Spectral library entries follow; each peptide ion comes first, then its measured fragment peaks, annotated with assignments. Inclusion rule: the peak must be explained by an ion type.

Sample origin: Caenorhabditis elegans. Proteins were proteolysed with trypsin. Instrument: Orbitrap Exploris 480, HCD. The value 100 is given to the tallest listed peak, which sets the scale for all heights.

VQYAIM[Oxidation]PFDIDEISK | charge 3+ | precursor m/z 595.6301
120.080	23	imm(F)
129.102	20	y1-H2O
130.085	9	y1-NH3
136.075	20	imm(Y)
147.112	24	y1
200.138	18	a2
211.107	27	b2-NH3
228.133	100	b2
234.144	9	y2
348.188	7	internal-YAI
360.154	10	internal-PFD
374.169	9	b3-NH3
391.196	23	b3
462.232	17	b4
575.316	13	b5
717.308	8	internal-PFDIDE
819.403	21	b7
1063.522	26	y9
How sure: 99%